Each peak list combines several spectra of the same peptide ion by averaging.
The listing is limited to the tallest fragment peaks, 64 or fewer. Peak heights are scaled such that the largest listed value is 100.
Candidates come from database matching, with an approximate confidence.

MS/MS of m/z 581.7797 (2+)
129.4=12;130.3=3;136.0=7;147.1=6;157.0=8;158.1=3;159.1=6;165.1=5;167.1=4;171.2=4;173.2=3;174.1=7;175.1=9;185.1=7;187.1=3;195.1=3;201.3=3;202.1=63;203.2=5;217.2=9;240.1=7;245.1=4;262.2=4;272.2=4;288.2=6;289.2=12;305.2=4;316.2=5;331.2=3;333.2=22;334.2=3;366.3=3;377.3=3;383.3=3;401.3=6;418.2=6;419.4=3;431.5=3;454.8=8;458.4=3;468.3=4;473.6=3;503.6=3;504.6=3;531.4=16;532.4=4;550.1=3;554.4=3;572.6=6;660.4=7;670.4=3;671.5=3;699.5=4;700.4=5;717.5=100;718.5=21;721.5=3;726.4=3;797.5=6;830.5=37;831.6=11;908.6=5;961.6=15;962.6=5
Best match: SNMIGEIENR
Reliability: confident
Intensity explained: 67% | Backbone bonds with an ion: 7 of 9 | Order taken from the database: S1-N2, I7-E8
What each peak is: 157.0 y1-H2O, 174.1 a2, 175.1 y1, 185.1 b2-NH3, 202.1 b2, 272.2 y2-NH3, 289.2 y2, 305.2 a3, 316.2 b3-NH3, 333.2 b3, 401.3 y3-NH3, 531.4 y4, 532.4 y4 isotope, 660.4 y5, 699.5 y6-H2O, 700.4 y6-NH3, 717.5 y6, 718.5 y6 isotope, 830.5 y7, 831.6 y7 isotope, 961.6 y8, 962.6 y8 isotope

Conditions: Species: Zea mays. The experiment used HCD for fragmentation. Fragment masses are of low resolution, good to about 0.5 m/z.